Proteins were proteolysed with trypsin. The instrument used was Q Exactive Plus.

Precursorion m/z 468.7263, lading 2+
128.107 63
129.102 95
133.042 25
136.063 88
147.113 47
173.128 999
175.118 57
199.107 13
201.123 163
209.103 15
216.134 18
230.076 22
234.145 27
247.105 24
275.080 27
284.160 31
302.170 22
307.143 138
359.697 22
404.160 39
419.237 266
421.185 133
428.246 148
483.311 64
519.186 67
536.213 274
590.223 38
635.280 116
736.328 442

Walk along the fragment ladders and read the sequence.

The neutral mass is 935.438 Da for the 2+ precursor at m/z 468.7263.

Starting from water plus a proton (19.018), the y series reads from the C-terminus:
y1 147.113: +128.095 = K
y2 307.143: +160.030 = C(+57.02)
y3 421.185: +114.042 = N
y4 536.213: +115.028 = D
y5 635.280: +99.067 = V
y6 736.328: +101.048 = T
Remainder from the last y ion to MH+: 200.12 = possibly L/I + S, or T + V

Beginning at a proton (1.007), read the b ions from the N-terminus:
b2 201.123: +200.116 = possibly L/I + S, or T + V
b3 302.170: +101.047 = T

Partial sequence: [200.116]TVDNC[+57.0215]K.

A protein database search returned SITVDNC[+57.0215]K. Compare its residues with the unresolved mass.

SI weighs 200.116, for the gap of 200.116.
Whole peptide: calculated 935.438 Da, measured 935.438.

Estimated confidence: 99%
Assigned peaks:
* 173.128 = a2
* 736.328 = y6
* 536.213 = y4
* 201.123 = b2
* 307.143 = y2
* 421.185 = y3
* 635.280 = y5
* 129.102 = y1-H2O
* 519.186 = y4-NH3
* 147.113 = y1
* 404.160 = y3-NH3
* 284.160 = b3-H2O
* 275.080 = NC[+57.0215] internal
* 133.042 = immonium C(cam)
* 230.076 = DN internal
* 302.170 = b3